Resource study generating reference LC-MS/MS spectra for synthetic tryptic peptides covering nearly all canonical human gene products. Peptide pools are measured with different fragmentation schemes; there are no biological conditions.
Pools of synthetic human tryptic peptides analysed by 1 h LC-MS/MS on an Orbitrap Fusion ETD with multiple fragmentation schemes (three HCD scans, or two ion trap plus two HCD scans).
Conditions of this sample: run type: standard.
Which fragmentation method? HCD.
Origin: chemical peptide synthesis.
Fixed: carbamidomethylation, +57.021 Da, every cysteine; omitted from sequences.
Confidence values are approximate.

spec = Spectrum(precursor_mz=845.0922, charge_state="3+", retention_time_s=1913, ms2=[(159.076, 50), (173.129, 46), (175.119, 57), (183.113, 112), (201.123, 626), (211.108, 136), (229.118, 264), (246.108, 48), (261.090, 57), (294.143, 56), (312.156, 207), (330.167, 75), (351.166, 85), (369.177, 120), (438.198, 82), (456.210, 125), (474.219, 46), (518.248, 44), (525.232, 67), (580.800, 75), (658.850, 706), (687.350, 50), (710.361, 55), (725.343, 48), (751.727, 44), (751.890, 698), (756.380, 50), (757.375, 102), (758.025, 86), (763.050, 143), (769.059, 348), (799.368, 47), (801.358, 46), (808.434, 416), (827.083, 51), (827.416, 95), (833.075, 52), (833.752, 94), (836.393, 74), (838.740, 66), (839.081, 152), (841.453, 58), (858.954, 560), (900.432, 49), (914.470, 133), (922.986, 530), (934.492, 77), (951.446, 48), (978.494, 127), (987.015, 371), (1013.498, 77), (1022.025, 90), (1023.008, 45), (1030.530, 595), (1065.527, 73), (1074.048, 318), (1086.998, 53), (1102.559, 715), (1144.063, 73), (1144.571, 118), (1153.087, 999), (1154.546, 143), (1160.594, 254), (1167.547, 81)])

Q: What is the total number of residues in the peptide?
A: The peptide has 23 residues.

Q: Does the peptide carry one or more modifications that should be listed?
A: No modifications to list.

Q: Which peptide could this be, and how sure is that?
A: EVTGSSQQTLWRPEGTQSTATLR
Assignment confidence: confident, 99%

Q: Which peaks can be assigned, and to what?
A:
y1	175.119
y9	934.492
y11	1160.594
y11++	580.800
y12++	658.850
y13++	751.890
y14++	808.434
y15++	858.954
y16++	922.986
y17++	987.015
y18++	1030.530
y19++	1074.048
y20++	1102.559
y21++	1153.087
y21+++	769.059
b2	229.118
b3	330.167
b5	474.219
b12++	687.350
y16-NH3++	914.470
y17-NH3++	978.494
y18-NH3++	1022.025
y19-NH3++	1065.527
y21-NH3++	1144.571
b2-H2O	211.108
b3-H2O	312.156
b4-H2O	369.177
b5-H2O	456.210
b10-H2O	1013.498
a2	201.123
int TG	159.076
int TGS	246.108